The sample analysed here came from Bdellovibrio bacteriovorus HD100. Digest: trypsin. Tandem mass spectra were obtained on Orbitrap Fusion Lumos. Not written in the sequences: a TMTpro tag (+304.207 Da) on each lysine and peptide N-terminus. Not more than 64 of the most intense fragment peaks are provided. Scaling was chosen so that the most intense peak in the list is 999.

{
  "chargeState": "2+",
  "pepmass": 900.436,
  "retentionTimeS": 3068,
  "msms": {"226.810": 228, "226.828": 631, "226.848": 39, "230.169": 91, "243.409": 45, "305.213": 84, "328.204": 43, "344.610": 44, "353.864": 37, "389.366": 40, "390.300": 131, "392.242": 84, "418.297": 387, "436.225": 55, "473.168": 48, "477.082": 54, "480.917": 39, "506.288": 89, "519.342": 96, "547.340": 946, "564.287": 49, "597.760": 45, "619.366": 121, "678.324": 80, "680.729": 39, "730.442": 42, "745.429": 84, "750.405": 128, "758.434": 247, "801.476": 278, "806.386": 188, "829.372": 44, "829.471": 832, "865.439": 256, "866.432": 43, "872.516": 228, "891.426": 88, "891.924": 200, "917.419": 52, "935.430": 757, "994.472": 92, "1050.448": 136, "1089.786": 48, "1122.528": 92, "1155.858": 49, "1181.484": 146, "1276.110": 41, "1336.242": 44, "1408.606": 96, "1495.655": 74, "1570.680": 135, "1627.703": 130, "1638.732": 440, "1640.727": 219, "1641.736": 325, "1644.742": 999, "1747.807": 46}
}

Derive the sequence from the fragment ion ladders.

Precursor (2+) at m/z 900.436: neutral mass 1798.857 Da.

y ions, from the C-terminus, starting at water plus a proton (19.018):
y? 436.225: +417.207 = an unassigned stretch
y? 564.287: +128.062 = Q
y? 678.324: +114.037 = N
y? 806.386: +128.062 = Q
y? 935.430: +129.044 = E
y? 1050.448: +115.018 = D
y? 1181.484: +131.036 = M
y? 1408.606: +227.122 = a gap consistent with A + R, or L/I + N, or Q + V
From the final y ion to the full peptide (MH+): 391.26 = S with the terminal +304.21

Reading the b ions from the N-terminus, with a proton (1.007) as the start:
b1 392.242: +391.235 = S with the terminal +304.21
b2 506.288: +114.046 = N
b3 619.366: +113.078 = L/I
b4 750.405: +131.039 = M
b6 994.472: +244.067 = a gap consistent with D + E
b7 1122.528: +128.056 = Q

So far the sequence reads SNLMDEQNQ[417.207], with masses in place of the unread parts. I and L are not distinguished.

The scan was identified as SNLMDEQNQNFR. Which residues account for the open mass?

Gap 417.207 -> NFR (417.212)
Total: 1798.859 Da calculated, 1798.857 Da from the precursor.

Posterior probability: 99%
Peak labels: 935.430 y7 | 806.386 y6 | 1181.484 y9 | 1050.448 y8 | 750.405 b4 | 619.366 b3 | 1408.606 y11 | 1122.528 b7 | 994.472 b6 | 506.288 b2 | 891.426 precursor-H2O²⁺ | 305.213 tag ion | 392.242 b1 | 678.324 y5 | 436.225 y3 | 917.419 y7-H2O | 564.287 y4